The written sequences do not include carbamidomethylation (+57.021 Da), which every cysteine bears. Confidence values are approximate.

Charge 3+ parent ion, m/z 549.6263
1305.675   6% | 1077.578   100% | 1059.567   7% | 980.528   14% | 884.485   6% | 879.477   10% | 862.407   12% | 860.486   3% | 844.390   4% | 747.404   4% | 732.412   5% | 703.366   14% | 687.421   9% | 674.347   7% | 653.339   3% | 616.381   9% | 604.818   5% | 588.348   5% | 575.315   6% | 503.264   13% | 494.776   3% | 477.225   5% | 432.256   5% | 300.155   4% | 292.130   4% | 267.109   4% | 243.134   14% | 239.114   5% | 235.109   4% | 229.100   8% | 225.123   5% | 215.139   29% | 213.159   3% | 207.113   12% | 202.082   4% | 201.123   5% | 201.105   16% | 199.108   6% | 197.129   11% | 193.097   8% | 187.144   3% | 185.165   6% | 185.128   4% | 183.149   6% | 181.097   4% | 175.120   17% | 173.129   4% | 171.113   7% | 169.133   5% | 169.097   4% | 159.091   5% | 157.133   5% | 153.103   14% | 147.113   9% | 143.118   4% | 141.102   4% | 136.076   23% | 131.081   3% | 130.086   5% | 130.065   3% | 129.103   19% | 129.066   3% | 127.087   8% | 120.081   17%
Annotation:
* 147.113 = y1 +K
* 503.264 = y5
* 732.412 = y7 +TK
* 879.477 = y8 +F
* 980.528 = y9 +T
* 1077.578 = y10 +P
* 604.818 = y11++ +M
* 1305.675 = y12 +P
* 653.339 = y12++
* 243.134 = b2 +EI
* 129.103 = y1-H2O
* 130.086 = y1-NH3
* 1059.567 = y10-H2O
* 225.123 = b2-H2O
* 215.139 = a2
* 129.066 = int(AG)
* 141.102 = int(PA-CO)
* 169.097 = int(PA)
* 169.133 = int(VP-CO)
* 171.113 = int(PT-CO)
* 181.097 = int(PT-H2O)
* 185.165 = int(IV-CO)
* 197.129 = int(VP)
* 199.108 = int(PT)
* 201.105 = int(PM-CO)
* 213.159 = int(IV)
* 229.100 = int(PM)
* 120.081 = imm F
Peptide candidates:
- EIVPMPTFTKPAGMK [0.99]
PTMs: none | Mass error: -0.1 ppm | Bond coverage: 9 of 14 | Neutral mass: 1645.857 Da | Residues the ladder does not order: E1-I2, T9-K10, P11-M14

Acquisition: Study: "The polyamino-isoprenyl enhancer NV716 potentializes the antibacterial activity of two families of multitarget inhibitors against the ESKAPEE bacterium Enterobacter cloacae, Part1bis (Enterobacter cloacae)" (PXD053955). The sample was prepared from Enterobacter cloacae. Conditions of this sample: strain: ATCC 23355; material: cell lysate; extract: streptavidin enrichment of click-labelled proteins. Enzyme: trypsin. Which instrument? Q Exactive Plus. Where isotope peaks gave a fragment's charge, it was converted to its singly charged m/z.